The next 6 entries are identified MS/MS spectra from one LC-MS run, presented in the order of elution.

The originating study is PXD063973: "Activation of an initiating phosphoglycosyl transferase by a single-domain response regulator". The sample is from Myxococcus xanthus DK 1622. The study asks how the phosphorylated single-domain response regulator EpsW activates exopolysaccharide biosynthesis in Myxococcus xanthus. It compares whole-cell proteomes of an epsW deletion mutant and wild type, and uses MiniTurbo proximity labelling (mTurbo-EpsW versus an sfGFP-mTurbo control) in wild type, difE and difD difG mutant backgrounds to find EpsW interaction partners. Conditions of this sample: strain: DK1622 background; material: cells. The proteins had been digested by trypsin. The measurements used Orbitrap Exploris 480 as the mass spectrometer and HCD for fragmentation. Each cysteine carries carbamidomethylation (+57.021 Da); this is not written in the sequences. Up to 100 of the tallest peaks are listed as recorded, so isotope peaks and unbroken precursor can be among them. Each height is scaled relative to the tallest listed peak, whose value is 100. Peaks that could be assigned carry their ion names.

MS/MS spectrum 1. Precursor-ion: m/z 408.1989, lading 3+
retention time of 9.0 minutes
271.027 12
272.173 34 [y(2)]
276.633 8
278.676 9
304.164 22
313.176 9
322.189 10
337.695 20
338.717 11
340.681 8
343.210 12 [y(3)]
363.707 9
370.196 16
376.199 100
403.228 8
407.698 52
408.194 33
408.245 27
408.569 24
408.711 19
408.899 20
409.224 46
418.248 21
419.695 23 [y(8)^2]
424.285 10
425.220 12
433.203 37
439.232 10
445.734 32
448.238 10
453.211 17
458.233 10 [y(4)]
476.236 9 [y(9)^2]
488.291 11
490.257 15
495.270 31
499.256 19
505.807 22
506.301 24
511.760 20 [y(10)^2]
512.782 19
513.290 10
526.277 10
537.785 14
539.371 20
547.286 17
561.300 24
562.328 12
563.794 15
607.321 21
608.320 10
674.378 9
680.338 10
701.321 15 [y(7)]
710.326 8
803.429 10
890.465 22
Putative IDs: {"EAALHAGDDAPR": 0.90}
Modifications: none
Elemental formula: C50H79N17O19
Calculated monoisotopic mass: 1221.5738 Da
From protein: Tetratricopeptide repeat/ClpX C4-type zinc finger protein (MXAN_4216, Q1D4N2)
Location: 154-165
Taxon: Myxococcus xanthus

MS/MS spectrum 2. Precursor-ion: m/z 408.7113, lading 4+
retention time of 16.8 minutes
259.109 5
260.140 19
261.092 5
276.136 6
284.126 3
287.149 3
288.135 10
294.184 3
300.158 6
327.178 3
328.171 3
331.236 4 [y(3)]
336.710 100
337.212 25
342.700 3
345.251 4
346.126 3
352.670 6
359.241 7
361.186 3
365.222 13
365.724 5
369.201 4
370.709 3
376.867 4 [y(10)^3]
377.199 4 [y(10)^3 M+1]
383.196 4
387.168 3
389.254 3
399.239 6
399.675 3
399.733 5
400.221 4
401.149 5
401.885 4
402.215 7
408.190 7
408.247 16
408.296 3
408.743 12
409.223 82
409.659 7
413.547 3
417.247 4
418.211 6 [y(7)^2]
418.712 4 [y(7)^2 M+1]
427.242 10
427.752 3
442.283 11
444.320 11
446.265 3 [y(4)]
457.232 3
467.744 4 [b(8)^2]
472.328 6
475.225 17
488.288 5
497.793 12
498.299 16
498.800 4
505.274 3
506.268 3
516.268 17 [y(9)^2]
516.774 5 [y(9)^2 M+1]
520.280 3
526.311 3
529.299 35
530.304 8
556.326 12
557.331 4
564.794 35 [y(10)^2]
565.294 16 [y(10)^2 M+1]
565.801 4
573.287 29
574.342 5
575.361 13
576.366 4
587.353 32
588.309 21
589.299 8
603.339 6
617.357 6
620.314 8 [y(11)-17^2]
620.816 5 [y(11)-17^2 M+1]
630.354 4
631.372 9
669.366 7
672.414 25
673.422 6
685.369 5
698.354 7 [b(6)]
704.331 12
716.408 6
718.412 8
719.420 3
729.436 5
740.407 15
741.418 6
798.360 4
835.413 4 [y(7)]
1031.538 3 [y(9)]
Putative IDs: {"VEFQPPVHHDDLAK": 0.90}
Modifications: none
Elemental formula: C74H110N20O22
Calculated monoisotopic mass: 1630.8104 Da
From protein: Glycosyl transferase, group 1 (MXAN_2992, Q1D822)
Location: 223-236
Taxon: Myxococcus xanthus

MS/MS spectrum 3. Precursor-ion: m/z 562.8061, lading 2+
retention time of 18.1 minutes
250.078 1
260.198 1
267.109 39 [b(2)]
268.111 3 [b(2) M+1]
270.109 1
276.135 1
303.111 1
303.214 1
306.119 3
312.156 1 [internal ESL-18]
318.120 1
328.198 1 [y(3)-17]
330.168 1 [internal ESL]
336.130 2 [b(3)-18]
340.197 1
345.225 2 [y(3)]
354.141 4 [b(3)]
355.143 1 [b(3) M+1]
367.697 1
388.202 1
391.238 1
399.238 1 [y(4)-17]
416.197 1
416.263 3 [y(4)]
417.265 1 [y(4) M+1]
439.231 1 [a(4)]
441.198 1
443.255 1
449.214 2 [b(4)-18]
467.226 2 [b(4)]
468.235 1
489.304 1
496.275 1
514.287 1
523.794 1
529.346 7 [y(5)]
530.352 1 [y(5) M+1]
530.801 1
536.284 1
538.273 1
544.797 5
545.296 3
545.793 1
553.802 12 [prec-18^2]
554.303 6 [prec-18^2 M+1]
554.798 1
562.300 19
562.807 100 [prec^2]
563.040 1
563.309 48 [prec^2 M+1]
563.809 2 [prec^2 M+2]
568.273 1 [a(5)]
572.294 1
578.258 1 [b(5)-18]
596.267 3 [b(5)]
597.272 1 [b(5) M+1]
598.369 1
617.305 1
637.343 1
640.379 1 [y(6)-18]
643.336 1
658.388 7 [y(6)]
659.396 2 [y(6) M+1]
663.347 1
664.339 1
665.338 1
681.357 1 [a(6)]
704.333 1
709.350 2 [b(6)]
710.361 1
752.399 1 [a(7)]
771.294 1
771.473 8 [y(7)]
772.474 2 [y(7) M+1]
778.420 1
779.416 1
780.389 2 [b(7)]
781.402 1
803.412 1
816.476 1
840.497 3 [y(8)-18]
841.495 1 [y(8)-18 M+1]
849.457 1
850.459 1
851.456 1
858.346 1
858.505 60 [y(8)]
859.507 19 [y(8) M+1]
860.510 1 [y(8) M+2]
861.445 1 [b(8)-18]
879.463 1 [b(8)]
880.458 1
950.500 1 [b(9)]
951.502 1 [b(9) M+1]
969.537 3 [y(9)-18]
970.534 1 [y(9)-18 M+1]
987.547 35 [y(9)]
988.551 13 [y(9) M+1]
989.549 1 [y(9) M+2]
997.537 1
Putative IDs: {"HESLELAVAR": 0.99}
Modifications: none
Elemental formula: C48H81N15O16
Calculated monoisotopic mass: 1123.5986 Da
From protein: Heat shock protein 70 family protein (MXAN_5323, Q1D1K0)
Location: 437-446
Taxon: Myxococcus xanthus

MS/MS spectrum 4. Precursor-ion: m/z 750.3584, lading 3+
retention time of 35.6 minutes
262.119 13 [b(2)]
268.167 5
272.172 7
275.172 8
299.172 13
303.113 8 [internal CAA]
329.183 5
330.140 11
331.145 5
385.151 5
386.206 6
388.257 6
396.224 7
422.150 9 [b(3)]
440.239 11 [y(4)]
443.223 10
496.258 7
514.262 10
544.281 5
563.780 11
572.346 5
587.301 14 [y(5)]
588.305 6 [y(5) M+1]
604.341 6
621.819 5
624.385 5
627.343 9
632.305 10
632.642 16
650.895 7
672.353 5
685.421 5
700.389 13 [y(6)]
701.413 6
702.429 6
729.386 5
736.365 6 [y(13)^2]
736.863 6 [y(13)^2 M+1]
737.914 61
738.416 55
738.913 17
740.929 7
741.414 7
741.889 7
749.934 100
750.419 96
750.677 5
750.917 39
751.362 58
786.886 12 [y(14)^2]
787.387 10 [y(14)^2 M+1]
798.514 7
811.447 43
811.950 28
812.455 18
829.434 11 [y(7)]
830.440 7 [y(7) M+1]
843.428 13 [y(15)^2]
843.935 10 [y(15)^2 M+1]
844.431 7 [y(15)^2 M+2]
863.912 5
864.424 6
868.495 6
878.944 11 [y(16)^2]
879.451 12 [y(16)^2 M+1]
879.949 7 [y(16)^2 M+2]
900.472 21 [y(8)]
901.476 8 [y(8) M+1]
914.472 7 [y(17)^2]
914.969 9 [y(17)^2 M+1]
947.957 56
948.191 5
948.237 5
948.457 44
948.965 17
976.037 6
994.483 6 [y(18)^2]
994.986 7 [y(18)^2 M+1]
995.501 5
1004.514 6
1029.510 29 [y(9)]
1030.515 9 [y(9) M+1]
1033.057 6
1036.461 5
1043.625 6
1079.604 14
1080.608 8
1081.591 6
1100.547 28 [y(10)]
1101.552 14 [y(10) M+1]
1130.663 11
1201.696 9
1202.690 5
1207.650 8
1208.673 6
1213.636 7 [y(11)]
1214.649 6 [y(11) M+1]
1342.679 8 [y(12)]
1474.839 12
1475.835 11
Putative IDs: {"FNCAALTEELAEAELFGHAR": 0.99}
Modifications: only the fixed ones
Elemental formula: C98H149N27O32S
Calculated monoisotopic mass: 2248.0583 Da
From protein: Sigma-54 dependent DNA-binding reponse regulator (MXAN_3811, Q1D5T0)
Location: 204-223
Taxon: Myxococcus xanthus
Another precursor seems to contribute: AINSQIFPGIQGGPLMHVIAGK (3+), giving y(3) 275.172, b(3) 299.172, b(4) 386.206, y(4) 388.257, b(5) 514.262, y(6) 624.385, b(6) 627.343, y(11) 1079.604

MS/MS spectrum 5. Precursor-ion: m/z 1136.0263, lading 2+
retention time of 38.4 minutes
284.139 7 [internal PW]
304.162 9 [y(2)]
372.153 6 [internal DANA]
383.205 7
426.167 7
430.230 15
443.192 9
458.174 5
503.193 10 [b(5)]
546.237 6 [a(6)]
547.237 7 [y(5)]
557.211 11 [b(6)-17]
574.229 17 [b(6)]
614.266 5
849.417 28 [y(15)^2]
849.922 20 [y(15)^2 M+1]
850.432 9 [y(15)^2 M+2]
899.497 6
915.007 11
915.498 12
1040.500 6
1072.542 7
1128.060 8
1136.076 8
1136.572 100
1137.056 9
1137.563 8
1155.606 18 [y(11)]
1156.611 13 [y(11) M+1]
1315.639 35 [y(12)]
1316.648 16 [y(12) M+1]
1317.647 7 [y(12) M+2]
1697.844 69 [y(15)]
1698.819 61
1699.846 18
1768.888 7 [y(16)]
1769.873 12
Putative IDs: {"MDANAAPWVCPVAEVLAGDER": 0.90}
Modifications: only the fixed ones
Elemental formula: C97H151N27O32S2
Calculated monoisotopic mass: 2270.0460 Da
From protein: FHA domain/tetratricopeptide repeat protein (MXAN_3108, Q1D7R2)
Location: 516-536
Taxon: Myxococcus xanthus

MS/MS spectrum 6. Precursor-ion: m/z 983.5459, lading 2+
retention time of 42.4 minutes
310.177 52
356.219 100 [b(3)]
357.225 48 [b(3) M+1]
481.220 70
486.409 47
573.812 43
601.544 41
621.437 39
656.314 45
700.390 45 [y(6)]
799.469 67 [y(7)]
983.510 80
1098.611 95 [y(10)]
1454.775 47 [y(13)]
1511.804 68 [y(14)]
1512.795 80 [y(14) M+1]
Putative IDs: {"ILEVGQEVEAVVLDIDPK": 0.90}
Modifications: none
Elemental formula: C88H148N20O30
Calculated monoisotopic mass: 1965.0670 Da
From protein: Small ribosomal subunit protein bS1 (rpsA, Q1D5U8)
Location: 337-354
Taxon: Myxococcus xanthus